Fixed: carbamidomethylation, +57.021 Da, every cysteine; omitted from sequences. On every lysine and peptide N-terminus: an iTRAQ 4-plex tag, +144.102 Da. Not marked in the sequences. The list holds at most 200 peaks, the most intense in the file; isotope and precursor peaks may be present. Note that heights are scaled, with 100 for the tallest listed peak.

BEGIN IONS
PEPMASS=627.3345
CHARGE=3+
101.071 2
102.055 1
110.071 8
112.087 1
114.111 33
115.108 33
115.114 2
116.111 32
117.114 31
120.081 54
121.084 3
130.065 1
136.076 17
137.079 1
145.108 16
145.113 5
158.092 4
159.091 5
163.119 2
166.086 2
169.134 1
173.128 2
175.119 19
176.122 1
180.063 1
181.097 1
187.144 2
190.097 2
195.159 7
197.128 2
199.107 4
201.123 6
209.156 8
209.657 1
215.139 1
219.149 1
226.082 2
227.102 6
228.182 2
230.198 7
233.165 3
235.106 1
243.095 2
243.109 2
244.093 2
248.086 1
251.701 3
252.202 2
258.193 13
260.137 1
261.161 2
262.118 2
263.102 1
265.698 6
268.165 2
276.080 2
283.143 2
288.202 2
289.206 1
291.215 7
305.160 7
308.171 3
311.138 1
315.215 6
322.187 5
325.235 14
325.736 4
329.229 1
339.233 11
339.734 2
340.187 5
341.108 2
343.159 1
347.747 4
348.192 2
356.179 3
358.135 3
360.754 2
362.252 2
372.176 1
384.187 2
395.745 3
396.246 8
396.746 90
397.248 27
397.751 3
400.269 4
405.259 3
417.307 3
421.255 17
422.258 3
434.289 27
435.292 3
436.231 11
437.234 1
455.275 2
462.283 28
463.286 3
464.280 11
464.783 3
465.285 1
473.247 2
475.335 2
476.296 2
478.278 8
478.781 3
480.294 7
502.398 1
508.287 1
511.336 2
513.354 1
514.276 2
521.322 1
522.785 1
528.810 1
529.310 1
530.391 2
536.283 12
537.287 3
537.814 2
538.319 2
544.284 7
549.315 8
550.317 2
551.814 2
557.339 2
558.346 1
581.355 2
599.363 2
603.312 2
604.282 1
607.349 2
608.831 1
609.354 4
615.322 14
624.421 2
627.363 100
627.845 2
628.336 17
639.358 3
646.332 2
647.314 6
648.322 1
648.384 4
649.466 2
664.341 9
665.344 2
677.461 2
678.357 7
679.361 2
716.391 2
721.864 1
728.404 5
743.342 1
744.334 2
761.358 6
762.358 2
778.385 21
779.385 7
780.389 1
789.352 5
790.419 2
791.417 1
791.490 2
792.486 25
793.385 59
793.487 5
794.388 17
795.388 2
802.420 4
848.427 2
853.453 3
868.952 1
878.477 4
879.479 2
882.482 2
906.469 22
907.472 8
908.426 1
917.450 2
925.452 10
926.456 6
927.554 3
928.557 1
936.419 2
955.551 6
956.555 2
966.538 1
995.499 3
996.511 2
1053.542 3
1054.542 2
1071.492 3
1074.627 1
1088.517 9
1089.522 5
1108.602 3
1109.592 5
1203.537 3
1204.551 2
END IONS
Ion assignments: 101.071 immonium Q; 112.087 immonium R-NH3; 114.111 reporter ion; 115.108 reporter ion; 115.114 reporter ion; 116.111 reporter ion; 117.114 reporter ion; 120.081 immonium F; 121.084 immonium F M+1; 136.076 immonium Y; 137.079 immonium Y M+1; 145.108 cleaved tag; 158.092 y1-NH3; 175.119 y1; 176.122 y1 M+1; 209.156 b1++; 209.657 b1++ M+1; 233.165 internal-LF-CO; 235.106 internal-FD-CO; 243.109 internal-NQ; 244.093 internal-QD; 261.161 internal-LF; 262.118 internal-FN; 263.102 internal-FD; 265.698 b2++; 283.143 internal-YF-CO; 305.160 y2-NH3; 311.138 internal-YF; 322.187 y2; 339.233 b3++; 339.734 b3++ M+1; 343.159 internal-QDV; 358.135 internal-NQD; 396.746 b4++; 397.248 b4++ M+1; 397.751 b4++ M+2; 417.307 b1; 421.255 y3; 422.258 y3 M+1; 478.278 b5++; 478.781 b5++ M+1; 502.398 a2; 530.391 b2; 536.283 y4; 537.287 y4 M+1; 551.814 b6++; 608.831 b7++; 646.332 y5-H2O; 647.314 y5-NH3; 648.322 y5-NH3 M+1; 649.466 a3; 664.341 y5; 665.344 y5 M+1; 677.461 b3; 721.864 b9-NH3++; 761.358 y6-NH3; 762.358 y6-NH3 M+1; 778.385 y6; 779.385 y6 M+1; 780.389 y6 M+2; 792.486 b4; 793.487 b4 M+1; 853.453 b11++; 908.426 y7-NH3; 925.452 y7; 926.456 y7 M+1; 927.554 a5; 928.557 a5 M+1; 955.551 b5; 956.555 b5 M+1; 1071.492 y8-NH3; 1088.517 y8; 1089.522 y8 M+1; 1203.537 y9
Match: KLFDYFNQDVFR
Reliability: near certain
Not ruled out: -
Theoretical neutral mass: 1878.9872 Da
Precursor error: -2.9 ppm
Explained intensity: 49%
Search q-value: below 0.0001
From protein: Inositol polyphosphate-5-phosphatase A (Inpp5a, Q7TNC9)
Order not shown by the fragments: none

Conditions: Taxonomy: Mus musculus. Recorded for this sample: material: sperm; itraq mix: Cmtm4 knockout and wild type. Protease for the digest: trypsin. Which instrument? Q Exactive.